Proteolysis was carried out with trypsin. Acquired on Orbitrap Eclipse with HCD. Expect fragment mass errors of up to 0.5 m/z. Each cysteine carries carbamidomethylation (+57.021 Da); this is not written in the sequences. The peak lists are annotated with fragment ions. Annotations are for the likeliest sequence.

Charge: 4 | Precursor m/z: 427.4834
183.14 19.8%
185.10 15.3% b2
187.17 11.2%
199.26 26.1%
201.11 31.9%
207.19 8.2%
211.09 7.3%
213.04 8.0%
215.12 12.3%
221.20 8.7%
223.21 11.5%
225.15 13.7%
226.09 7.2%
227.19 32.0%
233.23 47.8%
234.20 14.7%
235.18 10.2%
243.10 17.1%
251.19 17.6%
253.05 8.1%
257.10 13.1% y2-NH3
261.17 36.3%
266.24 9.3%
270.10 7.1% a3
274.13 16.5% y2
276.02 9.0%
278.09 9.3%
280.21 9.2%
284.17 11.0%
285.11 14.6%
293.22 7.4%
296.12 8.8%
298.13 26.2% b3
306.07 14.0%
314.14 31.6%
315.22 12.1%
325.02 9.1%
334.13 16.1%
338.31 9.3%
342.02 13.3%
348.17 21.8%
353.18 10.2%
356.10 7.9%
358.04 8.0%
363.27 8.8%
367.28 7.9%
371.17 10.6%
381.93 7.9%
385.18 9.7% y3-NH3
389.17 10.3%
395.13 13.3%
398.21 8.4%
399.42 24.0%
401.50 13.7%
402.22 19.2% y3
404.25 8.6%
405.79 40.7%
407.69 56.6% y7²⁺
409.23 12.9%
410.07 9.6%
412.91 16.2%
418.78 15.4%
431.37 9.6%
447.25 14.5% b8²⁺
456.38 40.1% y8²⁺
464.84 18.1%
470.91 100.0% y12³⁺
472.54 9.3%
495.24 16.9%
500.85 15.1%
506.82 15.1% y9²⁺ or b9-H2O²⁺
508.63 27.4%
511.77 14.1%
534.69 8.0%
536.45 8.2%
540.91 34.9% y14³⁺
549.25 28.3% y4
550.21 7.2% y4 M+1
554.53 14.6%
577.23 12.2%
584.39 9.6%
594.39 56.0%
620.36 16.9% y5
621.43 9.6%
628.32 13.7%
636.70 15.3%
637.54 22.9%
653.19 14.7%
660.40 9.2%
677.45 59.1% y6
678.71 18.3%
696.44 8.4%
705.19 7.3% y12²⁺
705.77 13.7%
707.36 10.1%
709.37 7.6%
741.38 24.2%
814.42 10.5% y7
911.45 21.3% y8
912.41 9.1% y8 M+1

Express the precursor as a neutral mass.
Result 1705.904 Da; calc: (m/z − 1.00728) × 4.

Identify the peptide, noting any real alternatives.
SPLHFLTPHGAFQVR
Assignment confidence: firm, 99%

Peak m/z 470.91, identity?
m/z 470.91 = y12³⁺; the last 12 residues (HFLTPHGAFQVR), charge 3+.